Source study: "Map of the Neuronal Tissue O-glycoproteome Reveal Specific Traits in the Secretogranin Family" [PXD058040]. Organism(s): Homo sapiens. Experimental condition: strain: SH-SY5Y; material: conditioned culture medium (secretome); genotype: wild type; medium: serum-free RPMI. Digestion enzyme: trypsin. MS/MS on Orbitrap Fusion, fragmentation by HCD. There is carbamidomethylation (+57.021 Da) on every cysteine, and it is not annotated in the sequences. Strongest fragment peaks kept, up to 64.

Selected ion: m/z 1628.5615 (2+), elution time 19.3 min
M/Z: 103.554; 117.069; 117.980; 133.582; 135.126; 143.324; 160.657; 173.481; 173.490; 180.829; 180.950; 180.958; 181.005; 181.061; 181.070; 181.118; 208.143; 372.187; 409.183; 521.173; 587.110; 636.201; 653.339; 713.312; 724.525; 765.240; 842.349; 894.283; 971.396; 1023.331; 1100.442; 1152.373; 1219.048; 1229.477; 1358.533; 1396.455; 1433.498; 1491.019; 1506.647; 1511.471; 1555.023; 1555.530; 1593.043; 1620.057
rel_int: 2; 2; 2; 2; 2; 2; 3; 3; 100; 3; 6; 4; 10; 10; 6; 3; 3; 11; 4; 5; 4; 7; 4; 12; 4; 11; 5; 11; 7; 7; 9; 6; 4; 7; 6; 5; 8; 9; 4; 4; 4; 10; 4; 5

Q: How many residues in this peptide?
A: Residue count: 26.

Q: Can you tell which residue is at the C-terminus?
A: E, glutamate.

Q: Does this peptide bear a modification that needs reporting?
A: No, none to report.

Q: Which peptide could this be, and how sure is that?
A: KNEPEDEEEEEEEEDEDEEEEDEDEE - 0.99

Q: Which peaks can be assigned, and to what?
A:
| m/z | ion |
|---|---|
| 372.187 | b3 |
| 521.173 | y4 |
| 636.201 | y5 |
| 713.312 | b6 |
| 765.240 | y6 |
| 842.349 | b7 |
| 894.283 | y7 |
| 971.396 | b8 |
| 1023.331 | y8 |
| 1100.442 | b9 |
| 1152.373 | y9 |
| 1229.477 | b10 |
| 1358.533 | b11 |
| 1396.455 | y11 |
| 1511.471 | y12 |
| 1555.023 | b25++ |
| 1555.530 | b25++ iso1 |
| 1620.057 | prec-NH3++ |

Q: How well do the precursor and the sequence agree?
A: The calculated value is m/z 1628.5586, and the resulting error is +1.8 ppm.

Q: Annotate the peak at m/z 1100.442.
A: It is b9 at m/z 1100.442: the first 9 residues (KNEPEDEEE), charge 1+.

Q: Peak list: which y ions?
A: y4, y5, y6, y7, y8, y9, y11 and y12.

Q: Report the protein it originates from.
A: High mobility group protein B2 (HMGB2, P26583), residues 184 to 209.